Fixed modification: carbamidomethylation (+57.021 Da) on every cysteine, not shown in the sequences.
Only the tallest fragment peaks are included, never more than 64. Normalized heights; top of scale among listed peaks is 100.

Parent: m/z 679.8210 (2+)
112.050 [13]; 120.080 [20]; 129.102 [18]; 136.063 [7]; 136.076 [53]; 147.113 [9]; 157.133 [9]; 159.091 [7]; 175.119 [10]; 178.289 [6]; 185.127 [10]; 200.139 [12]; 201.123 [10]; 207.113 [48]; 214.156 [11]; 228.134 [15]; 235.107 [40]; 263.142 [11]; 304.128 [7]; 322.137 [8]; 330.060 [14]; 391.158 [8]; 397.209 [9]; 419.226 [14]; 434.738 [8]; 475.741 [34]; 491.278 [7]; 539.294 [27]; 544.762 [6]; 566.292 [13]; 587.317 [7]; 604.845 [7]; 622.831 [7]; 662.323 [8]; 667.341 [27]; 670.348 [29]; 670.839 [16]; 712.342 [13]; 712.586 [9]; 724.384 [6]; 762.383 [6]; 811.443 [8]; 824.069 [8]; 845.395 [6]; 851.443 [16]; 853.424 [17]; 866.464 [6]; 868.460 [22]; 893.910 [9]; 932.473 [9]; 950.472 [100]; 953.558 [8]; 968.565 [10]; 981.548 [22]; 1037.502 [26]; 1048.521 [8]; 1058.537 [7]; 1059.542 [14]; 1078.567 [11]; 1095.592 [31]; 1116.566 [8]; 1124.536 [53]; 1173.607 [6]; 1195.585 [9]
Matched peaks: {"147.11": "y1", "419.23": "y5", "566.29": "y6", "667.34": "y7", "853.42": "y8", "950.47": "y9", "475.74": "y9²⁺", "1037.50": "y10", "1124.54": "y11", "1195.59": "y12", "235.11": "b2", "322.14": "b3", "129.10": "y1-H2O", "304.13": "b3-H2O", "391.16": "b4-H2O", "207.11": "a2", "120.08": "imm(F)", "136.08": "imm(Y)", "159.09": "imm(W)"}
Candidates, best first: {"YASSPWTFGGGTK": 0.99}
PTMs: none; Molecular formula: C63H87N15O19; Share of listed intensity explained: 50%; Bond coverage: 9 of 12; Neutral mass: 1357.627 Da; Cleavage: one end was not made by the enzyme

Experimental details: Biological source: Homo sapiens. Conditions of this sample: strain: IM-9; material: cells; genotype: overexpression of HA-PTTG1; treatment: anti-HA immunoprecipitation (bait HA-PTTG1); extract: anti-HA agarose immunoprecipitate, SDS-PAGE gel bands. Digestion: trypsin. Instrument: LTQ Orbitrap; fragmentation: HCD.